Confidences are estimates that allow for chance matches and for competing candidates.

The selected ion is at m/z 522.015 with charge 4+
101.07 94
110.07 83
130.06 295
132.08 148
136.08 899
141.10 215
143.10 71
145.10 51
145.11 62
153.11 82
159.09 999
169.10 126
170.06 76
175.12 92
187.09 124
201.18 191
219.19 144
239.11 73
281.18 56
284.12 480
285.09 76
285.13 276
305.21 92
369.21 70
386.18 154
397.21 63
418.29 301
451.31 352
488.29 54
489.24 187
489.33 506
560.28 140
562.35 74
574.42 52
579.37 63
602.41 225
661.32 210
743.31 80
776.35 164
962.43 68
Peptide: FHTPDYWYPADLQK(+304.21)
Confidence in the match: very likely
Bonds covered: 5 of 13
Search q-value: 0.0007
From protein: glutathione transferase (gstT, G8XRK0)
Protein's organism: Ctenopharyngodon idella
Neutral mass: 2084.031 Da
Stretches of unproven order: F1-H2, P4-Y8, P9-L12
Peak assignments: Q immonium = 101.07; H immonium = 110.07; Y immonium = 136.08; int(PA-CO) = 141.10; W immonium = 159.09; int(PA) = 169.10; int(HT) = 239.11; int(PAD) = 284.12; b2 = 285.13; cleaved tag = 305.21; b3 = 386.18; int(PADL) = 397.21; y1 = 451.31; y6++ = 488.29; y2-NH3 = 562.35; y2 = 579.37; b6-H2O = 743.31

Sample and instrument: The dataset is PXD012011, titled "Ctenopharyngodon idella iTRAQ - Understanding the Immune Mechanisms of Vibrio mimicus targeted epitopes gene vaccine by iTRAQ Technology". Sample origin: Ctenopharyngodon idella. Digestion: trypsin. Acquired on Q Exactive.